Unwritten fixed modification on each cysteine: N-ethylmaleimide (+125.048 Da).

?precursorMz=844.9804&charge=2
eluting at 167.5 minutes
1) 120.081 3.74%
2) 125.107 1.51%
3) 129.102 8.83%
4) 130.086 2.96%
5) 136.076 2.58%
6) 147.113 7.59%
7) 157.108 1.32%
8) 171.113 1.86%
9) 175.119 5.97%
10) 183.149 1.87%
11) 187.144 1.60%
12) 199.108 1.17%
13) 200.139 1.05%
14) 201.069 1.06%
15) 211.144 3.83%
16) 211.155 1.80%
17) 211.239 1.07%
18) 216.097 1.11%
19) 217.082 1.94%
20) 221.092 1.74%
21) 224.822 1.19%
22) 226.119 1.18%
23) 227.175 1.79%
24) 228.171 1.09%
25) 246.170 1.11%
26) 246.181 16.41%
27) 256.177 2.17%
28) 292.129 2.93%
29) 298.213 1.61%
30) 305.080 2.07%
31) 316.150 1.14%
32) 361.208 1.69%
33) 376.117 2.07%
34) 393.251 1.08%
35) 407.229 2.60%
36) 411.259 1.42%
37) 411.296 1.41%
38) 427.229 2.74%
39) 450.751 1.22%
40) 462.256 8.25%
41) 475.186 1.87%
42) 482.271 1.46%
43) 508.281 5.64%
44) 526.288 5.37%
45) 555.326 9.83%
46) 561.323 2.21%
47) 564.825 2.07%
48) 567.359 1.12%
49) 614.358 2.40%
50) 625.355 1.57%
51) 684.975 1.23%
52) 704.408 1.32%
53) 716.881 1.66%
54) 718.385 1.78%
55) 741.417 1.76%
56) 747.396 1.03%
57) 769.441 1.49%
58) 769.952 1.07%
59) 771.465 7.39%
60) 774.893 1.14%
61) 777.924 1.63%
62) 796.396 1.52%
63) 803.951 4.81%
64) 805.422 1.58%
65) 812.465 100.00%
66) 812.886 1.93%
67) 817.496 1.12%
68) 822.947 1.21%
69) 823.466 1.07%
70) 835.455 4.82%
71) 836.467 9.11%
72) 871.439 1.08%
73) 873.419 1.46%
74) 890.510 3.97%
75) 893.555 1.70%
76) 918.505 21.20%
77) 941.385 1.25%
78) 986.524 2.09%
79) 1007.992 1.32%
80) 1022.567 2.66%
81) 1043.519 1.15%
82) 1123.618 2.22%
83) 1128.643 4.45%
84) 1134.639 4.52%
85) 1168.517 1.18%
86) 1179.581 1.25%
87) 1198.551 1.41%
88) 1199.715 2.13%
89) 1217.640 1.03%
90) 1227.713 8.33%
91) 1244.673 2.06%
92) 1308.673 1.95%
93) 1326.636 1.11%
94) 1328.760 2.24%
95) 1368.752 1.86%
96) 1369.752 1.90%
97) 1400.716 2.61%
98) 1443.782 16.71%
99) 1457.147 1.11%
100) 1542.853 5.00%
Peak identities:
* 147.113 = y1 +K
* 246.181 = y2 +V
* 361.208 = y3 +D
* 462.256 = y4 +T
* 561.323 = y5 +V
* 771.465 = y7 +PL
* 1134.639 = y10 +YSI
* 555.326 = b5
* 718.385 = b6 +Y
* 805.422 = b7 +S
* 918.505 = b8 +I
* 508.281 = b9^2 +P
* 1128.643 = b10 +L
* 564.825 = b10^2
* 1227.713 = b11 +V
* 614.358 = b11^2
* 1328.760 = b12 +T
* 1443.782 = b13 +D
* 1542.853 = b14 +V
* 129.102 = y1-18
* 130.086 = y1-17
* 228.171 = y2-18
* 450.751 = b8-18^2
* 890.510 = a8
* 1199.715 = a11
* 836.467 = prec-17^2
* 316.150 = VTD internal
* 411.259 = SIPL internal
* 526.288 = PLVTD internal
* 625.355 = PLVTDV internal
* 136.076 = Imm-Y
Likeliest peptide: RLAVDYSIPLVTDVK
Estimated confidence: 99%
PTMs: none
Chemical formula: C77H129N19O23
Error: -2.7 ppm
Share of listed intensity explained: 43%
Bonds covered: 10 of 14

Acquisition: This sample is of Drosophila melanogaster origin. Recorded for this sample: strain: S2R+; material: cells; genotype: control knockdown (lacZ dsRNA). Protein digestion was performed with trypsin. Precursors were fragmented using HCD; instrument: Q Exactive Plus.